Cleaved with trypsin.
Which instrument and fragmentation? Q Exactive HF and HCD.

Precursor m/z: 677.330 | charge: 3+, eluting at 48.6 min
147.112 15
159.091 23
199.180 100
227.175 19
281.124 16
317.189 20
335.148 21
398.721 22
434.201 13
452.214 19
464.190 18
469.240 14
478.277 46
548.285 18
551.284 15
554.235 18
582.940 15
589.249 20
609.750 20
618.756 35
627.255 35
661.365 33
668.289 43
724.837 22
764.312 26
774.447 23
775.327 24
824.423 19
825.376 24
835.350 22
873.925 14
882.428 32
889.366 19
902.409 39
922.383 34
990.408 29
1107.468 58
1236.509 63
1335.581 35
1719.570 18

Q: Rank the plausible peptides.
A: LIGPSNLVEGQSAHYEC[Carbamidomethyl]R [near certain]

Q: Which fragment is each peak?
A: 199.180 a2, 227.175 b2, 335.148 y2, 464.190 y3, 554.235 y9 2+, 609.750 y10-H2O 2+, 618.756 y10 2+, 627.255 y4, 668.289 y11 2+, 724.837 y12 2+, 764.312 y5, 825.376 y14 2+, 835.350 y6, 902.409 y16 2+, 922.383 y7, 1107.468 y9, 1236.509 y10, 1335.581 y11

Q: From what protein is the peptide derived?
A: Titin (sls, Q9I7U4), residues 1830 to 1847.

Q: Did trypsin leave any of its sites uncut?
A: No, none.

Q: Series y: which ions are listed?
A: y2, y3, y4, y5, y6, y7, y9, y10, y11, y12, y14 and y16.